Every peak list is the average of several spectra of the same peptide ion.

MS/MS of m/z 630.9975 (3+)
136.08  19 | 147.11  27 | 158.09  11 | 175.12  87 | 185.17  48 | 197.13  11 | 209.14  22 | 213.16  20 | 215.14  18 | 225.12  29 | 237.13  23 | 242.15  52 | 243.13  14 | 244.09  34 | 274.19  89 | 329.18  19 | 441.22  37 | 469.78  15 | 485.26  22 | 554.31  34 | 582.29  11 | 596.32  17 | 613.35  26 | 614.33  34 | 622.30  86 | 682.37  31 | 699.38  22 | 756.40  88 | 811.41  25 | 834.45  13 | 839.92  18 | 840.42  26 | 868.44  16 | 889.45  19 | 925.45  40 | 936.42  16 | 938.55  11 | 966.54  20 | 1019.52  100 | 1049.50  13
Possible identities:
- IVNRTN(+0.98)GPLNEQLHER, probability 0.85
- IVN(+0.98)RTNGPLNEQLHER, probability 0.15
Calculated monoisotopic mass: 1889.9708 Da | Share of listed intensity explained: 50% | Bond coverage: 10 of 15 | Source protein: Disulfide-bond oxidoreductase YghU (yghU, Q46845) | Location: 257-272
Fragment assignments (best match):
158.09 → y1-NH3
175.12 → y1
185.17 → a2
213.16 → b2
242.15 → internal QL
244.09 → internal NE
441.22 → y3
554.31 → y4
582.29 → internal PLNEQ
682.37 → y5
699.38 → b6
756.40 → b7
811.41 → y6
839.92 → y14^2+
840.42 → y14^2+ M+1
889.45 → y15^2+
925.45 → y7
938.55 → a9
966.54 → b9

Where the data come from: The sample was obtained from Escherichia coli. Fragmented using HCD.